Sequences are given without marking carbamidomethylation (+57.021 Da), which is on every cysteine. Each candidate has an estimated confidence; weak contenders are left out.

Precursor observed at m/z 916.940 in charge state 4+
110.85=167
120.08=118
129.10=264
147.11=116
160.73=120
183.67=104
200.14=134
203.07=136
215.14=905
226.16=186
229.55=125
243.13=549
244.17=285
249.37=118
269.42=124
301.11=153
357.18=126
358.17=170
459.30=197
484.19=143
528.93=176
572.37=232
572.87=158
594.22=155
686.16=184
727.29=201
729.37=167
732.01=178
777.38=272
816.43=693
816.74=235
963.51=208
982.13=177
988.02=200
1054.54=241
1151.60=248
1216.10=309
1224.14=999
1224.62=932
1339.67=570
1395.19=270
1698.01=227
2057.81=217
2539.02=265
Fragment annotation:
mz,ion
147.11,y1
244.17,y2
459.30,y4
572.37,y5
816.43,y7
963.51,y8
1151.60,y10
1054.54,y18^2
1224.14,y21^2
243.13,b2
358.17,b3
129.10,y1-H2O
226.16,y2-H2O
1395.19,y24-NH3^2
727.29,b7-H2O
215.14,a2
203.07,int. DS
301.11,int. GEN
357.18,int. ENL
120.08,immonium F
Candidate peptides:
#1 IEDSGENLETEPLESQDRELLDTSFEDLSKPK picked at isotope +1 (confidence 0.85)
Modifications: none
Chemical formula: C155H247N39O63
Calculated monoisotopic mass: 3662.7323 Da
Protein match: Ribonuclease P protein subunit p38 (RPP38, P78345)
Residues: 212-243
Organism: Homo sapiens

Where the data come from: Species sampled: Homo sapiens. Cleaved with trypsin. Fragmentation was done with HCD.